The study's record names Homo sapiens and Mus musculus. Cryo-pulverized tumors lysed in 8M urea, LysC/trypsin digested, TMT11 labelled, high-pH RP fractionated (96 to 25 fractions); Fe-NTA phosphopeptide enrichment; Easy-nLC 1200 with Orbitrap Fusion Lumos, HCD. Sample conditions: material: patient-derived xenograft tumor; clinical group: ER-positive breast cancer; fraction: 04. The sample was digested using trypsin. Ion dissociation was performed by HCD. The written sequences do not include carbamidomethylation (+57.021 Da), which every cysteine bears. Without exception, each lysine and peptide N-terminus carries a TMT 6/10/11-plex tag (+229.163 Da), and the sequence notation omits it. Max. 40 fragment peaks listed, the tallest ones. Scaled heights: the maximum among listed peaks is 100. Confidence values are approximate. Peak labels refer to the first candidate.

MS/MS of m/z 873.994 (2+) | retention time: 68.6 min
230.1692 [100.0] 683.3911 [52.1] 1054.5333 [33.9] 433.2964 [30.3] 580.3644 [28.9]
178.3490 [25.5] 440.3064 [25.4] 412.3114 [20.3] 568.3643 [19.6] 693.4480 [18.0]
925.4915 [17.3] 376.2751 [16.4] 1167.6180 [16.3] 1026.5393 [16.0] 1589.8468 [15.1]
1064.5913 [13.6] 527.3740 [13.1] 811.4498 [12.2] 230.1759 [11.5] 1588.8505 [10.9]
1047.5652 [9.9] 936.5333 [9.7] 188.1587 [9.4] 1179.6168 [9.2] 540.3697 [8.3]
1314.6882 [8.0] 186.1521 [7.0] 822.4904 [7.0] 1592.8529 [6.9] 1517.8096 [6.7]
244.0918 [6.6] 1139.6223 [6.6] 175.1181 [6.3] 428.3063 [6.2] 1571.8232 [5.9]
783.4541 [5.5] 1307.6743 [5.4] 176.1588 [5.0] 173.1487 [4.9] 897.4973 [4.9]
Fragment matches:
  376.28 y1 +K
  433.30 y2 +G
  580.36 y3 +F
  693.45 y4 +L
  822.49 y5 +E
  936.53 y6 +N
  1064.59 y7 +Q
  1179.62 y8 +D
  1307.67 y9 +Q
  440.31 b2 +PL
  568.36 b3 +Q
  683.39 b4 +D
  811.45 b5 +Q
  925.49 b6 +N
  1054.53 b7 +E
  1167.62 b8 +L
  1314.69 b9 +F
  1047.57 y7-NH3
  412.31 a2
  540.37 a3
  783.45 a5
  897.50 a6
  1026.54 a7
  1139.62 a8
  244.09 QD internal
  230.17 tag ion
Proposed sequence: PLQDQNELFGK, secure
Molecular formula: C73[13C]8H129N17[15N]2O23